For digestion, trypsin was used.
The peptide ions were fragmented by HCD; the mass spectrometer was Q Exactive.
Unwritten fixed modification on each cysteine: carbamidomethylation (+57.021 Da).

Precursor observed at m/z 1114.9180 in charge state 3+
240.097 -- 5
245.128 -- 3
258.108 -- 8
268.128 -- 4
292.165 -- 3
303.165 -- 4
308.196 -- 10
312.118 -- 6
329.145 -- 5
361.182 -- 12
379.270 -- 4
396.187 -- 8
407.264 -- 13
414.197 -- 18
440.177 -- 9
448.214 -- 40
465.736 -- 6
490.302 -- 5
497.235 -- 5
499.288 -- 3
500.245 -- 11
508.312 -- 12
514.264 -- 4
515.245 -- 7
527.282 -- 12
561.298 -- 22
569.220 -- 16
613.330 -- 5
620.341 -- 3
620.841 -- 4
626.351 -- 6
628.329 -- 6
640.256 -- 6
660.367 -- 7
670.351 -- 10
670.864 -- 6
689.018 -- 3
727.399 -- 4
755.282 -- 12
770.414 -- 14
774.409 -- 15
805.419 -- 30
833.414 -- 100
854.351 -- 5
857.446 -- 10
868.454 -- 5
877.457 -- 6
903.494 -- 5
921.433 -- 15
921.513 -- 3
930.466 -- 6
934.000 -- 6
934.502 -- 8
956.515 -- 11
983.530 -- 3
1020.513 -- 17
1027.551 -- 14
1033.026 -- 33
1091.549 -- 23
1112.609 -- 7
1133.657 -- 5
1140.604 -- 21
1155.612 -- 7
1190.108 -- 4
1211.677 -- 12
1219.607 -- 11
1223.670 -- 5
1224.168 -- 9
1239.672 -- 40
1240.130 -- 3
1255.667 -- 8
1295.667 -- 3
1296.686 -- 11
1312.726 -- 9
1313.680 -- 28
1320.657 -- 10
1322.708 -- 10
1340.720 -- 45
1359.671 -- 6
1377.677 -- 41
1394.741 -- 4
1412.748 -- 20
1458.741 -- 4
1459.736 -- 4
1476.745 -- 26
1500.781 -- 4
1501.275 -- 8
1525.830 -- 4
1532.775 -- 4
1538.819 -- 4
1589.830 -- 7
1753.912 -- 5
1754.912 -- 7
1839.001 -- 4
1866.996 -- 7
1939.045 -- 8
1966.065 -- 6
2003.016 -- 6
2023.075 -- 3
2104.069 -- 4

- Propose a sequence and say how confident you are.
  VREDLGYPPLVTPTSQIVGTQAVM(+15.99)NVISGER - near certain

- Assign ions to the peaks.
  308.196 -> PPL internal; 361.182 -> y3; 407.264 -> PPLV internal; 414.197 -> PTSQ internal; 448.214 -> y4; 465.736 -> b8^2+; 500.245 -> b4; 508.312 -> PPLVT internal; 514.264 -> b9^2+; 527.282 -> PTSQI internal; 561.298 -> y5; 613.330 -> b5; 620.341 -> b11^2+; 620.841 -> b11^2+ isotope; 626.351 -> PTSQIV internal; 660.367 -> y6; 670.351 -> b6; 670.864 -> b12^2+; 774.409 -> y7; 805.419 -> a7; 833.414 -> b7; 857.446 -> y8-64; 868.454 -> b16-18^2+; 877.457 -> b16^2+; 930.466 -> b8; 934.000 -> b17^2+; 934.502 -> b17^2+ isotope; 956.515 -> y9-64; 983.530 -> b18^2+; 1020.513 -> y9; 1027.551 -> y10-64; 1091.549 -> y10; 1112.609 -> a10; 1140.604 -> b10; 1155.612 -> y11-64; 1211.677 -> a11; 1219.607 -> y11; 1223.670 -> y24-64^2+; 1224.168 -> y24-64^2+ isotope; 1239.672 -> b11; 1255.667 -> y24^2+; 1312.726 -> a12; 1313.680 -> y13-64; 1320.657 -> y12; 1322.708 -> b12-18; 1340.720 -> b12; 1359.671 -> y13-18; 1377.677 -> y13; 1412.748 -> y14-64; 1458.741 -> y14-18; 1459.736 -> y14-18 isotope; 1476.745 -> y14; 1525.830 -> y15-64; 1538.819 -> b14; 1589.830 -> y15; 1753.912 -> b16; 1754.912 -> b16 isotope; 1839.001 -> a17; 1866.996 -> b17; 1966.065 -> b18; 2003.016 -> y19; 2023.075 -> b19; 2104.069 -> y20

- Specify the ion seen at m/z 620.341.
  The ion at m/z 620.341 is b11^2+, corresponding to the first 11 residues (VREDLGYPPLV), charge 2+.

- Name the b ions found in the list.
  b4, b5, b6, b7, b8, b9, b10, b11, b12, b14, b16, b17, b18 and b19.

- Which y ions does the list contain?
  y3, y4, y5, y6, y7, y9, y10, y11, y12, y13, y14, y15, y19, y20 and y24.

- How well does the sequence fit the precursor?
  The computed m/z is 1114.9169; the error is therefore +1.0 ppm.